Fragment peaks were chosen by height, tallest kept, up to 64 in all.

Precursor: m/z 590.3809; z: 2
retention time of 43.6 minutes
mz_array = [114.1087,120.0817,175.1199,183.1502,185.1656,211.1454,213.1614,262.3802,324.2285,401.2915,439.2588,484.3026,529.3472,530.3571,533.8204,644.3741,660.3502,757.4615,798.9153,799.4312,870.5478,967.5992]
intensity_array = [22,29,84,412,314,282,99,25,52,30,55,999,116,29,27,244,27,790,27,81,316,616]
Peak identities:
175.1199	y1
401.2915	y3
529.3472	y4
644.3741	y5
757.4615	y6
870.5478	y7
967.5992	y8
484.3026	y8^2+
213.1614	b2
185.1656	a2
183.1502	int(PL-CO)
211.1454	int(PL)
324.2285	int(PLL)
439.2588	int(PLLD)
Likeliest peptide: LVPLLDQLLR (99%)
Precursor mass error: +7.2 ppm
Explained intensity: 94%
Taxon: Acididesulfobacillus acetoxydans
Measured neutral mass: 1178.747 Da
Order taken from the database: L1-V2

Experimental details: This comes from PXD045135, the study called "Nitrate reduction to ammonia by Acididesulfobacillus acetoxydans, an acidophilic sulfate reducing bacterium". Source organism: Acididesulfobacillus acetoxydans. Sample details: strain: DSM 29876; material: cells; medium: anoxic basal medium with glycerol and yeast extract; time: mid-exponential phase; treatment: nitrate as electron acceptor (20 mM nitrate). Proteins were digested with trypsin. Fragmentation by HCD; spectra measured on Orbitrap Exploris 480.